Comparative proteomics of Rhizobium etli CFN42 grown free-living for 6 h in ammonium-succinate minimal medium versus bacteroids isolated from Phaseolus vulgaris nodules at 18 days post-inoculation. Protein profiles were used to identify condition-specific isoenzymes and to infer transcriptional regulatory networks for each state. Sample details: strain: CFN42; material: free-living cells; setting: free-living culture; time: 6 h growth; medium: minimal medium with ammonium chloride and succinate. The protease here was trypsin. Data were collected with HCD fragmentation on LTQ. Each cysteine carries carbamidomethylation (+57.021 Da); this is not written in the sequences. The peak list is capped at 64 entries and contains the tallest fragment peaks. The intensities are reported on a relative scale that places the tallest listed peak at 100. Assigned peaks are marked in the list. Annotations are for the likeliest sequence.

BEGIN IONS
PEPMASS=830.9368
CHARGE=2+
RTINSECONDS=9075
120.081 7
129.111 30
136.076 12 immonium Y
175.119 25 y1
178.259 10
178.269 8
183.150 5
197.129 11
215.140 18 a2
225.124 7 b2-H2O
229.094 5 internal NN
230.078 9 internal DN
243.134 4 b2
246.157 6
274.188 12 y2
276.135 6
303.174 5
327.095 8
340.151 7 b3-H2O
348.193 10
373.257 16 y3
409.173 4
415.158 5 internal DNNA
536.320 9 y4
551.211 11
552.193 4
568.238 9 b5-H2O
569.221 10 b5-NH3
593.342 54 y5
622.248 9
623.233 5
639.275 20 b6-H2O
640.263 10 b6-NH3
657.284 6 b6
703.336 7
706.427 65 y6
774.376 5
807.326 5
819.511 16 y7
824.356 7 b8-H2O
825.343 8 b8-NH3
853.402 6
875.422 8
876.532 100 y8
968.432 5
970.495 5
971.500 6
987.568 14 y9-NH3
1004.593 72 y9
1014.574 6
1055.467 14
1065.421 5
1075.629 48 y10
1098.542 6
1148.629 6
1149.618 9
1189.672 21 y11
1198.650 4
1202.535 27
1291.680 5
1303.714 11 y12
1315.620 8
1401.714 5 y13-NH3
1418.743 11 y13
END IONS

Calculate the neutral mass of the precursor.
Evaluating 2 × (m/z − 1.00728) gives 1659.859 Da.

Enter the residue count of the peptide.
15 residues.

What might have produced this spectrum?
ELDNNAQGILGYVVR (confident, 99%)

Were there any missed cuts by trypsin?
Zero missed sites.

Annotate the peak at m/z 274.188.
Assignment for m/z 274.188: y2, i.e. the last 2 residues (VR), charge 1+.

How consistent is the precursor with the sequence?
Calculation gives m/z 830.9363, hence an error of +0.6 ppm.